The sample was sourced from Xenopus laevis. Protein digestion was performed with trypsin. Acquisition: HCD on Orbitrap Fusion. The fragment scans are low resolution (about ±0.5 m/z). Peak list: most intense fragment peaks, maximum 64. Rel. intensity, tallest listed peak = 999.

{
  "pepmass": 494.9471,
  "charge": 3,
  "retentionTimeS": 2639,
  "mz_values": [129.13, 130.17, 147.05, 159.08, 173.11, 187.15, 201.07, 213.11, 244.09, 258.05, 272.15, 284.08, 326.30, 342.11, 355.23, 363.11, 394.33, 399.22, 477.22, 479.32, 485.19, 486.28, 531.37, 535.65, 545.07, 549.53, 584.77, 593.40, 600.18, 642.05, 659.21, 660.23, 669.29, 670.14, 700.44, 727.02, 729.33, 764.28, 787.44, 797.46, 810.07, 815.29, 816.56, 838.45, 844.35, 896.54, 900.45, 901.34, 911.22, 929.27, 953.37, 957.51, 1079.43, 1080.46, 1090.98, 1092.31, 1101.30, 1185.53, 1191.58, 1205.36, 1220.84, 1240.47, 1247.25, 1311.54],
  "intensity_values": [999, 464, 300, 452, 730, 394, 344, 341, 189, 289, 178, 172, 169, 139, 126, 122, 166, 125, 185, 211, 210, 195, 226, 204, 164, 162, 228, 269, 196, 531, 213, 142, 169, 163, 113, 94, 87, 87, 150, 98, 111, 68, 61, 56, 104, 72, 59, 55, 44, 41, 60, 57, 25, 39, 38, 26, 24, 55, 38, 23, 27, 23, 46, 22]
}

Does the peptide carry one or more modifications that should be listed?
Nope.

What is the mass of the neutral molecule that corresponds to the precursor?
1481.819 Da, the result of (m/z minus 1.00728) times 3.

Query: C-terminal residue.
Arginine (R)

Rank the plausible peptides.
SLPDLGLKQENIR (confidence 99%)

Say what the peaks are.
y4+: 531.37
y5+: 659.21
y6+: 787.44
y6++: 394.33
y7+: 900.45
y8+: 957.51
y8++: 479.32
y9++: 535.65
y10+: 1185.53
y10++: 593.40
y11++: 642.05
b2+: 201.07
b9++: 477.22
a2+: 173.11

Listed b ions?
b2 and b9.

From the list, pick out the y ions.
y4, y5, y6, y7, y8, y9, y10 and y11.